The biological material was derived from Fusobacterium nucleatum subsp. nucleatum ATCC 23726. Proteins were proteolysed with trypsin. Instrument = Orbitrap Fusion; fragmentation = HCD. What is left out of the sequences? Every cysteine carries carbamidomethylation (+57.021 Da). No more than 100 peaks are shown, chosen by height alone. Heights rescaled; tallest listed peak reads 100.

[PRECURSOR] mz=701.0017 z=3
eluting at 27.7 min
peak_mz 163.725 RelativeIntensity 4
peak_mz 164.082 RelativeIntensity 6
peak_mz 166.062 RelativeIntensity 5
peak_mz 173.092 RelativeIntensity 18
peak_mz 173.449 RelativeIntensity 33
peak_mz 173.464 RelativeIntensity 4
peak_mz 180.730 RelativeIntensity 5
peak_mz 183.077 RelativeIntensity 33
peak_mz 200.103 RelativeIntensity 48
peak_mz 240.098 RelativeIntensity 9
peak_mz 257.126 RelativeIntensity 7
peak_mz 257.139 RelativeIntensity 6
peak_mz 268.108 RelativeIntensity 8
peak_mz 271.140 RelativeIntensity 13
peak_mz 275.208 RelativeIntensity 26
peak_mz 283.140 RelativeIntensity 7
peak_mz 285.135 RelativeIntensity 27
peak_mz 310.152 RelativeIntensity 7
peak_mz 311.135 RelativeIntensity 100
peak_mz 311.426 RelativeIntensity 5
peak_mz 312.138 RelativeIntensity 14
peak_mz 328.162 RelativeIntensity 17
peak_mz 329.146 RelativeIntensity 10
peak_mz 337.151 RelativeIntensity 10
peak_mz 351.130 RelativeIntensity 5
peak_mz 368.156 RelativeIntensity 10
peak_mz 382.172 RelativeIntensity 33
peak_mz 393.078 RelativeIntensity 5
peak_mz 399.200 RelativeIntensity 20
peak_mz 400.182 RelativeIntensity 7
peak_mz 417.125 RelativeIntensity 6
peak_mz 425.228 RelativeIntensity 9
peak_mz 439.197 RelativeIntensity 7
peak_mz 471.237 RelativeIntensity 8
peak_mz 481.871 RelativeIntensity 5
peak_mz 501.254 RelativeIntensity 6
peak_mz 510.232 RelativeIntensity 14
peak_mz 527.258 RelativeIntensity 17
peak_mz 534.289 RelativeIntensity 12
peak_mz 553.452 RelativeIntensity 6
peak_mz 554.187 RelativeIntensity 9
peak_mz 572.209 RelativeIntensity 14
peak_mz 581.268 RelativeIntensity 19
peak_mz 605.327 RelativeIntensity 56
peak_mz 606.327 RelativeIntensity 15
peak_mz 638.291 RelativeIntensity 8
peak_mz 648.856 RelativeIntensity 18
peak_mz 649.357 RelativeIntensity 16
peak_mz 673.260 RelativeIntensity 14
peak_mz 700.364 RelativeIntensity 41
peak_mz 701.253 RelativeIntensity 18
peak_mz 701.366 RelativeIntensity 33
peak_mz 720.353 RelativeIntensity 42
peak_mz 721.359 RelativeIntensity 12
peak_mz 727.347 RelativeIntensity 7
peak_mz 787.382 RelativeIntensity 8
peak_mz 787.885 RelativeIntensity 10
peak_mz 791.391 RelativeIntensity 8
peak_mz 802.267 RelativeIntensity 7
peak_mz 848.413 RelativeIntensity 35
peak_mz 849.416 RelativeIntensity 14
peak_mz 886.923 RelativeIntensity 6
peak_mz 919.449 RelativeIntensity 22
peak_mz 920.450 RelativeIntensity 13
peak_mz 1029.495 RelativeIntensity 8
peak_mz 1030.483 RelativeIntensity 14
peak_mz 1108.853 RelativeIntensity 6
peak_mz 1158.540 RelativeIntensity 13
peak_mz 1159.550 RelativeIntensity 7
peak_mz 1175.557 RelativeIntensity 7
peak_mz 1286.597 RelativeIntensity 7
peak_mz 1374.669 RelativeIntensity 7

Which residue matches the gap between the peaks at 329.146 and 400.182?
That is a gap of 71.036, so it matches alanine (A) (residue mass 71.037).

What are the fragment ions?
275.208 = y2 +KK; 534.289 = y5 +GSD; 605.327 = y6 +A; 720.353 = y7 +N(deam); 791.391 = y8 +A; 848.413 = y9 +G; 919.449 = y10 +A; 1175.557 = y12 +QQ; 1374.669 = y14 +AQ; 787.382 = y16^2 +AQ; 886.923 = y18^2 +AQ; 329.146 = b3 +EAQ; 400.182 = b4 +A; 1029.495 = y11-H2O; 1030.483 = y11-NH3; 1158.540 = y12-NH3; 1286.597 = y13-NH3; 183.077 = b2-H2O; 311.135 = b3-H2O; 382.172 = b4-H2O; 510.232 = b5-H2O; 581.268 = b6-H2O; 173.092 = a2; 200.103 = internal AQ; 257.126 = internal QQ; 271.140 = internal AQA; 328.162 = internal QAQ; 399.200 = internal AQAQ; 312.138 = b3-H2O+i; 606.327 = y6+i; 721.359 = y7+i; 787.885 = y16^2+i; 849.416 = y9+i; 920.450 = y10+i; 1159.550 = y12-NH3+i

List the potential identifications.
EAQAQAQAQQQAGAN(deam)AGSDKK
Probability correct: 0.99
Competing matches: none

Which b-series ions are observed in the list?
b3 and b4.

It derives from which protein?
Chaperone protein DnaK (dnaK, D5RES0), residues 576 to 596.

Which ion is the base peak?
m/z 311.135 = b3-H2O; the first 3 residues (EAQ), charge 1+ after loss of water.